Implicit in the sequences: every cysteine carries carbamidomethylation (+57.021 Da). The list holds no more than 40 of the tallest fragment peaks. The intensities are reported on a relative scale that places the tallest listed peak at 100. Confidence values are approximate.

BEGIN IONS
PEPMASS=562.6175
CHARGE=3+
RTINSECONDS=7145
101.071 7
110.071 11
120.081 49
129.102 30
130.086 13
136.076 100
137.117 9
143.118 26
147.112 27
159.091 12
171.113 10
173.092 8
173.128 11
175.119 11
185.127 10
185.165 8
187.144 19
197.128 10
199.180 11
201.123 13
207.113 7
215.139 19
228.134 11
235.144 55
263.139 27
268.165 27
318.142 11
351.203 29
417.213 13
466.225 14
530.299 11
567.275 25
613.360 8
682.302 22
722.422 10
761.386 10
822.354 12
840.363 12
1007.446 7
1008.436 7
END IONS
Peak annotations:
120.081,Imm-F
129.102,y1-H2O
130.086,y1-NH3
136.076,Imm-Y
147.112,y1
173.092,int. AT
187.144,int. TI-CO
197.128,int. TI-H2O
215.139,int. TI
228.134,int. LN
235.144,a2
263.139,b2
351.203,y3
417.213,b4-H2O
466.225,y4
530.299,b5-H2O
567.275,y5
682.302,y6
822.354,y8-H2O
840.363,y8
1007.446,y10-H2O
1008.436,y10-NH3
Possible sequences: {"VYATILNAGTN(+0.98)TDGFK": 0.90}
Modified residues: deamidation on N11 | Molecular formula: C75H116N18O26 | Source protein: Fatty acid synthase (FASN, P49327) | Species: Homo sapiens | Neutral mass: 1684.831 Da | Residues the ladder does not order: V1-Y2, A3-A8, G9-T10, G14-F15

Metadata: This one is from Homo sapiens. Proteins were proteolysed with trypsin. The fragmentation method was HCD.